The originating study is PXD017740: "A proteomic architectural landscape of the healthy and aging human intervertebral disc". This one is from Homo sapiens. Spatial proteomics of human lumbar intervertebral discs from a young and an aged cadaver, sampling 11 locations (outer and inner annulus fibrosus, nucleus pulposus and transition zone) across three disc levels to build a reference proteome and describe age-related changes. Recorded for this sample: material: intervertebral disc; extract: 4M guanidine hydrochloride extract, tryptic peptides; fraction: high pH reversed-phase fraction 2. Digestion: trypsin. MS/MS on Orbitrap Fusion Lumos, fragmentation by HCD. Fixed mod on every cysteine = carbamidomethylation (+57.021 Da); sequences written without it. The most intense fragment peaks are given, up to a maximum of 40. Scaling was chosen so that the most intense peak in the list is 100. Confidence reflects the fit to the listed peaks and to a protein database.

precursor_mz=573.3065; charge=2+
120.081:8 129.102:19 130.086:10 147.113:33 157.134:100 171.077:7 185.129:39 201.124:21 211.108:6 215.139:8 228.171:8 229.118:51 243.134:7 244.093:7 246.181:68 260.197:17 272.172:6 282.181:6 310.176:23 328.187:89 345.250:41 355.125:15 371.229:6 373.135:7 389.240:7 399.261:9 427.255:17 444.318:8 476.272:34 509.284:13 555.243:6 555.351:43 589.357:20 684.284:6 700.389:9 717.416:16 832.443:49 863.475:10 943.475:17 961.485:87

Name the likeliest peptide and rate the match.
- ALEDQLSEIK (firm)

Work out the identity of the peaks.
129.102: y1-18, 130.086: y1-17, 147.113: y1, 157.134: a2, 185.129: b2, 201.124: LS internal, 215.139: LE-28 internal, 243.134: LE internal, 244.093: DQ internal, 260.197: y2, 355.125: EDQ-18 internal, 371.229: y3-18, 373.135: EDQ internal, 389.240: y3, 476.272: y4, 589.357: y5, 700.389: y6-17, 717.416: y6, 832.443: y7, 943.475: y8-18, 961.485: y8

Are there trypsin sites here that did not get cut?
None present.

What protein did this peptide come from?
Myosin-1 (MYH1, P12882), residues 1255 to 1264.

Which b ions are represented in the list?
b2.